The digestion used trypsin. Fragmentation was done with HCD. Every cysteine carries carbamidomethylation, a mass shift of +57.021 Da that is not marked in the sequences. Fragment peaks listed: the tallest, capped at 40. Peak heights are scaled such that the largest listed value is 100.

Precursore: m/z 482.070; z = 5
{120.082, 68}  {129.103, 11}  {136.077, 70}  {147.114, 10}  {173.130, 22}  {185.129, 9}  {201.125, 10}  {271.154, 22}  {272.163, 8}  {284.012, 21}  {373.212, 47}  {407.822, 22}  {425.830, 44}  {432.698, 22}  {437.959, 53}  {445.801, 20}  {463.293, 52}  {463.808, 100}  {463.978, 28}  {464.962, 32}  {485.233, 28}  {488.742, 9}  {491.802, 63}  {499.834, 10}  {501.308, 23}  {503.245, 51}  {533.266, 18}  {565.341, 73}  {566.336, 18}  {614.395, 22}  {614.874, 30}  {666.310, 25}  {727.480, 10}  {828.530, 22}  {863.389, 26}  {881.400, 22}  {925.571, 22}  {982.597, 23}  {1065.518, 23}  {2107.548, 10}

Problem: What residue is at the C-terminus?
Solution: K, lysine.

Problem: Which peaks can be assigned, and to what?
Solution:
y10^2: 565.341
imm. Y: 136.077
imm. F: 120.082
y9^2: 491.802
y8^2: 463.293
b4: 503.245
y3: 373.212
y11^2: 614.874
b4-H2O: 485.233
b7-H2O: 863.389
b5: 666.310
y4: 501.308
y9: 982.597
b9: 1065.518
b2: 271.154
b7: 881.400
y7: 828.530
y5: 614.395
internal-SI-CO: 173.130
b7-NH3^2: 432.698
y8: 925.571
b9^2: 533.266
y1-H2O: 129.103
y1: 147.114
internal-SI: 201.125
y6: 727.480
b8-H2O^2: 488.742
internal-IA: 185.129
internal-SIA: 272.163

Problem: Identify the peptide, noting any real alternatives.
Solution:
1) NRMTYQSIAIVFGPTLLKPEK 90%

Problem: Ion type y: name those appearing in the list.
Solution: y1, y3, y4, y5, y6, y7, y8, y9, y10 and y11.

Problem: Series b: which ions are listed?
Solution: b2, b4, b5, b7 and b9.